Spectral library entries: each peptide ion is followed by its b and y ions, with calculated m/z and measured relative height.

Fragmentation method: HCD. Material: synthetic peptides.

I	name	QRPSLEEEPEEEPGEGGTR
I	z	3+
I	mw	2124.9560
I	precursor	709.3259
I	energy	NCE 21
ProductMz | Abund | Ion
175.12 | 1 | y1
276.17 | 1 | y2
285.17 | 8 | b2
333.19 | 1 | y3
337.17 | 36 | y7²⁺
356.19 | 1 | b6²⁺
382.22 | 1 | b3
390.21 | 6 | y4
401.69 | 2 | y8²⁺
420.71 | 6 | b7²⁺
466.21 | 2 | y9²⁺
519.25 | 1 | y5
533.76 | 4 | b9²⁺
576.27 | 4 | y6
579.26 | 100 | y11²⁺
582.34 | 3 | b5
598.28 | 10 | b10²⁺
643.78 | 4 | y12²⁺
662.80 | 17 | b11²⁺
673.33 | 66 | y7
708.30 | 2 | y13²⁺
711.38 | 6 | b6
727.33 | 45 | b12²⁺
775.85 | 2 | b13²⁺
802.37 | 11 | y8
804.36 | 1 | b14²⁺
840.42 | 9 | b7
868.88 | 3 | b15²⁺
921.41 | 3 | y17²⁺
931.41 | 9 | y9
969.46 | 45 | b8
1060.45 | 4 | y10
1157.51 | 17 | y11
1195.56 | 2 | b10
1324.60 | 2 | b11
1453.64 | 6 | b12

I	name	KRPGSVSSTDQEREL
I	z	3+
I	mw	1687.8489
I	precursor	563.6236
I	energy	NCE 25
ProductMz | Abund | Ion
132.10 | 12 | y1
261.14 | 3 | y2
263.66 | 2 | b5²⁺
285.20 | 12 | b2
313.19 | 32 | b6²⁺
337.68 | 9 | y5²⁺
356.71 | 54 | b7²⁺
395.19 | 16 | y6²⁺
400.22 | 41 | b8²⁺
417.25 | 22 | y3
445.71 | 31 | y7²⁺
450.75 | 53 | b9²⁺
489.23 | 29 | y8²⁺
508.26 | 100 | b10²⁺
532.75 | 28 | y9²⁺
546.29 | 70 | y4
572.29 | 38 | b11²⁺
582.28 | 1 | y10²⁺
625.38 | 34 | b6
636.81 | 17 | b12²⁺
674.35 | 50 | y5
702.83 | 16 | y13²⁺
712.41 | 15 | b7
714.86 | 11 | b13²⁺
779.38 | 24 | b14²⁺
780.88 | 4 | y14²⁺
789.37 | 59 | y6
799.44 | 9 | b8
890.42 | 25 | y7
900.49 | 3 | b9
977.45 | 18 | y8
1015.52 | 4 | b10
1064.49 | 13 | y9

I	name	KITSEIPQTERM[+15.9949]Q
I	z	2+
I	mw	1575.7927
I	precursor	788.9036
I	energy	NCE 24
ProductMz | Abund | Ion
147.08 | 32 | y1
242.19 | 8 | b2
294.11 | 2 | y2
343.23 | 5 | b3
430.27 | 2 | b4
450.21 | 6 | y3
453.21 | 2 | y7²⁺
559.31 | 14 | b5
579.26 | 3 | y4
668.31 | 6 | y11²⁺
672.39 | 71 | b6
680.30 | 5 | y5
724.86 | 9 | y12²⁺
808.36 | 2 | y6
897.50 | 4 | b8
905.41 | 100 | y7
1018.50 | 13 | y8
1127.59 | 3 | b10
1147.54 | 4 | y9
1234.57 | 7 | y10
1335.62 | 15 | y11
1448.70 | 5 | y12

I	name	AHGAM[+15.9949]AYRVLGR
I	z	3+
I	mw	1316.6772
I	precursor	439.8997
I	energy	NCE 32
ProductMz | Abund | Ion
175.12 | 13 | y1
209.10 | 82 | b2
232.14 | 6 | y2
266.12 | 7 | b3
300.70 | 1 | y5²⁺
337.16 | 1 | b4
345.22 | 7 | y3
382.23 | 3 | y6²⁺
417.75 | 8 | y7²⁺
437.70 | 2 | b8²⁺
444.29 | 10 | y4
484.20 | 2 | b5
491.27 | 2 | y8²⁺
526.79 | 7 | y9²⁺
555.30 | 100 | y10²⁺
572.29 | 1 | b11²⁺
623.83 | 3 | y11²⁺

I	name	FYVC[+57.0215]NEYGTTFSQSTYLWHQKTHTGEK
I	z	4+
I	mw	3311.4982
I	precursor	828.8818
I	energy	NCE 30
ProductMz | Abund | Ion
147.11 | 11 | y1
311.14 | 63 | b2
333.18 | 7 | y3
434.22 | 10 | y4
626.32 | 13 | y10²⁺
672.33 | 11 | y6
682.86 | 9 | y11²⁺
764.39 | 10 | y12²⁺
813.32 | 23 | b6
814.91 | 13 | y13²⁺
858.43 | 53 | y14²⁺
922.46 | 36 | y15²⁺
965.97 | 100 | y16²⁺
1039.51 | 58 | y17²⁺
1065.54 | 37 | y9
1090.03 | 23 | y18²⁺
1140.56 | 9 | y19²⁺
1169.07 | 32 | y20²⁺
1251.62 | 11 | y10

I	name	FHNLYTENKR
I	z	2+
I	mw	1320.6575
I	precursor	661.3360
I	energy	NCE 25
ProductMz | Abund | Ion
175.12 | 13 | y1
285.13 | 93 | b2
303.21 | 3 | y2
399.18 | 27 | b3
417.26 | 3 | y3
512.26 | 19 | b4
519.27 | 10 | y8²⁺
546.30 | 5 | y4
587.80 | 47 | y9²⁺
647.35 | 17 | y5
675.32 | 9 | b5
776.37 | 2 | b6
810.41 | 37 | y6
905.42 | 2 | b7
923.49 | 27 | y7
1037.54 | 100 | y8
1147.55 | 2 | b9

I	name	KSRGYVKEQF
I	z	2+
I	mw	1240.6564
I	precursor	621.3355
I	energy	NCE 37
ProductMz | Abund | Ion
166.09 | 27 | y1
294.14 | 24 | y2
372.24 | 15 | b3
410.25 | 22 | b7²⁺
474.77 | 32 | b8²⁺
538.80 | 65 | b9²⁺
592.32 | 40 | b5
691.39 | 80 | b6
819.48 | 100 | b7
948.53 | 81 | b8

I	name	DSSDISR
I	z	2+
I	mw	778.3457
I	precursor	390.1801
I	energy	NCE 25
ProductMz | Abund | Ion
175.12 | 8 | y1
203.07 | 32 | b2
262.15 | 30 | y2
375.24 | 39 | y3
490.26 | 44 | y4
577.29 | 100 | y5
664.33 | 9 | y6